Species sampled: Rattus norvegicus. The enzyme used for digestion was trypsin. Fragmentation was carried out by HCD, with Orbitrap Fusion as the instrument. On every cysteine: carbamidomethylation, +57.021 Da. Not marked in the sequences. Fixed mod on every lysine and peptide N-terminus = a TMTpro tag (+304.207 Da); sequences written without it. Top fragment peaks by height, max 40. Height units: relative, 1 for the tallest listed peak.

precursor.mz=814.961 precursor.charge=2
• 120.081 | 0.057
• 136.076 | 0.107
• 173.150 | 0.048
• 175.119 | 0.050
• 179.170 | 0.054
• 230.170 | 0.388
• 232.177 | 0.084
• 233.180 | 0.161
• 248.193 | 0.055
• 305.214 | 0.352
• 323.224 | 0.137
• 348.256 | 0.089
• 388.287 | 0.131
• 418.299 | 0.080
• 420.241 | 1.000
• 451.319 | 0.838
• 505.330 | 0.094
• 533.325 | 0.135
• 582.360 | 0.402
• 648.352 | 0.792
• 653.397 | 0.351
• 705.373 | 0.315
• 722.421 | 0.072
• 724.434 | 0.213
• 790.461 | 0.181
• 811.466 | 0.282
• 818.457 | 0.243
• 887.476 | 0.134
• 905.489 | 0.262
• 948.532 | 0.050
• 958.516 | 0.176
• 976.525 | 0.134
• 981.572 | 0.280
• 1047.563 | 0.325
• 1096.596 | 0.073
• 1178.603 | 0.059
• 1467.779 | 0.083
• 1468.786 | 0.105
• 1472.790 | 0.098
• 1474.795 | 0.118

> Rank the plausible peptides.
DIDGLSAAMK
Reliability: 99%

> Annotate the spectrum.
305.214 is whole tag, 420.241 is b1, 451.319 is y1, 505.330 is a2, 533.325 is b2, 582.360 is y2, 648.352 is b3, 653.397 is y3, 705.373 is b4, 724.434 is y4, 790.461 is a5, 811.466 is y5, 818.457 is b5, 887.476 is b6-H2O, 905.489 is b6, 948.532 is a7, 958.516 is b7-H2O, 976.525 is b7, 981.572 is y7, 1047.563 is b8, 1096.596 is y8, 1178.603 is b9

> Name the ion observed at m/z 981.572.
m/z 981.572 corresponds to y7, i.e. the last 7 residues (GLSAAMK), charge 1+.

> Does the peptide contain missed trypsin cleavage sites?
No site was missed.